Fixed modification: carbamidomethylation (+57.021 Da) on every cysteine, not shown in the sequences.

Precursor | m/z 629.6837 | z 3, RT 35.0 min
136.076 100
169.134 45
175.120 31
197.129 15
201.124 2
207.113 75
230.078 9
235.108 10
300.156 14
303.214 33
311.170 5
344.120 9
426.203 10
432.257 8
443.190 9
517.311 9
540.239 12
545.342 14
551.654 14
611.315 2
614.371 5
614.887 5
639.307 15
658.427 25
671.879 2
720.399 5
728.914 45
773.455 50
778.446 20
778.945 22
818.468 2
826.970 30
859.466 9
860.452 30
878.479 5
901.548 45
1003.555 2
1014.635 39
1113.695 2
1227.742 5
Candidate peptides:
1) AYPVNDNVLKDIIEKR (0.99)
Molecular formula: C84H139N23O26
Intensity explained: 88%
Backbone bonds with an ion: 13 of 15
Protein match: Thimet oligopeptidase (LMXM_26_1570, E9AYD6)
Location: 249-264
Observed mass: 1886.029 Da
Residues the ladder does not order: A1-Y2, N5-D6
Peak annotations:
- 175.120: y1
- 303.214: y2
- 432.257: y3
- 545.342: y4
- 658.427: y5
- 773.455: y6
- 901.548: y7
- 1014.635: y8
- 1113.695: y9
- 1227.742: y10
- 614.371: y10^2+
- 728.914: y12^2+
- 778.446: y13^2+
- 826.970: y14^2+
- 551.654: y14^3+
- 235.108: b2
- 720.399: y12-17^2+
- 207.113: a2
- 169.134: internal PV-28
- 197.129: internal PV
- 230.078: internal ND
- 311.170: internal PVN
- 344.120: internal NDN
- 443.190: internal VNDN
- 540.239: internal PVNDN
- 639.307: internal PVNDNV
- 136.076: imm(Y)
- 778.945: y13^2+ isotope

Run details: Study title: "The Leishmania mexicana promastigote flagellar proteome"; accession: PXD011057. Sample organism: Leishmania mexicana MHOM/GT/2001/U1103. Sample conditions: run type: fraction series; time: promastigote stage; material: deflagellated cell bodies; extract: detergent-soluble (1% octylglucoside supernatant); fraction: gel slice 3. Proteins were digested with trypsin. Data acquired on Q Exactive.